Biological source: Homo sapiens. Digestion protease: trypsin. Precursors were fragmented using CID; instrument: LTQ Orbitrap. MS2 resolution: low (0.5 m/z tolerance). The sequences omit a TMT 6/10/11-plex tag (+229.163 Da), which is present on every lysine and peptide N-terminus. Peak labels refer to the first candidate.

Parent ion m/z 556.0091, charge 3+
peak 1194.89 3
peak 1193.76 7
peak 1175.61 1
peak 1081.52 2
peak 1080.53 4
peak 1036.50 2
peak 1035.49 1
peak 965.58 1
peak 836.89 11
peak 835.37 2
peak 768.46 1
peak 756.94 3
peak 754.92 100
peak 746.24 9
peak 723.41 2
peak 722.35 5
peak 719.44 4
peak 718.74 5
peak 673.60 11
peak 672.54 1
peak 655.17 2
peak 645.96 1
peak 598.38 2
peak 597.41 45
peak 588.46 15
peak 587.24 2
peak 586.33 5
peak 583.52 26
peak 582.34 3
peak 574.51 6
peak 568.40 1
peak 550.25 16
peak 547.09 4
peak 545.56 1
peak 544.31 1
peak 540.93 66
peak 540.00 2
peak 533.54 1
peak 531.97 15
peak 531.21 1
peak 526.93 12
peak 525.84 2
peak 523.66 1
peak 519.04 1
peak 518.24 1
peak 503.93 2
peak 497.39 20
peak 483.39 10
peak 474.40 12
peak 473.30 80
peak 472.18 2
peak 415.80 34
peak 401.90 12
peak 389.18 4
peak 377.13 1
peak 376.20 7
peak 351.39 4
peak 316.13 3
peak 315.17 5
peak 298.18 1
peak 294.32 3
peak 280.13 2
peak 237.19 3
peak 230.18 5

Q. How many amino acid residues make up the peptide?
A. Its length is 8 residues.

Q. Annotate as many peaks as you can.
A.
m/z 237.19: y(2)++
m/z 351.39: b(2)++
m/z 376.20: y(1)+
m/z 377.13: y(1)+ isotope
m/z 415.80: b(3)++
m/z 473.30: y(2)+
m/z 474.40: y(2)+ isotope
m/z 483.39: y(6)++
m/z 497.39: b(4)++
m/z 531.97: b(5)-H2O++ or y(7)-NH3++
m/z 550.25: p-H2O+++
m/z 586.33: y(3)+
m/z 587.24: y(3)+ isotope
m/z 588.46: b(6)-H2O++
m/z 597.41: b(6)++
m/z 673.60: y(4)+ or a(2)+
m/z 965.58: y(6)+
m/z 1080.53: b(5)+
m/z 1081.52: b(5)+ isotope
m/z 1193.76: b(6)+
m/z 1194.89: b(6)+ isotope

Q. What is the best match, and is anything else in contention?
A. {"KNEYSIPK": "high, 99%"}

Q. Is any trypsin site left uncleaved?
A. The number of missed sites is 1: after K1.

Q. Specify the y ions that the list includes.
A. y1, y2, y3 and y6.